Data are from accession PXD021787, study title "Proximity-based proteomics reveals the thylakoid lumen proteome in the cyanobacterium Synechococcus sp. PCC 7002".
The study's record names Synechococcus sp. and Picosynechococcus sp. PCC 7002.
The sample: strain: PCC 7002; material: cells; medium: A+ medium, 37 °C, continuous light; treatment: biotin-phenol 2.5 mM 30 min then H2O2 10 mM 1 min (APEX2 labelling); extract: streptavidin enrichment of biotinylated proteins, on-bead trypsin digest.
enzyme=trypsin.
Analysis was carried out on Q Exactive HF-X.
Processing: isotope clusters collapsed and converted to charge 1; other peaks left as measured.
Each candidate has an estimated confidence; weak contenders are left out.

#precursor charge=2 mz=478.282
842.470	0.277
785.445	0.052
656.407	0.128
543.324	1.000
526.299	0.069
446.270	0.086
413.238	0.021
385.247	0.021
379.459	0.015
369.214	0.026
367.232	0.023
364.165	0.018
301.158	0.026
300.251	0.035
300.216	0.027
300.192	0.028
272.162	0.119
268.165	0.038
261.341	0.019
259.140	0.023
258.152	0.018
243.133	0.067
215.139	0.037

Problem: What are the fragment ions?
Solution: internal-LT 215.139, internal-EL 243.133, y2-H2O 258.152, y2-NH3 259.140, internal-LPG 268.165, y5^2 272.162, internal-PGLT 369.214, b4 413.238, y4 446.270, y5-NH3 526.299, y5 543.324, y6 656.407, y7 785.445, y8 842.470

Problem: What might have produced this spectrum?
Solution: LGELPGLTR, firm

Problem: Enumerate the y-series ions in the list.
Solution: y4, y5, y6, y7 and y8.

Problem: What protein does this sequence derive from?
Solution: Small ribosomal subunit protein uS4 (rpsD, B1XI84, Picosynechococcus sp.), residues 15 to 23.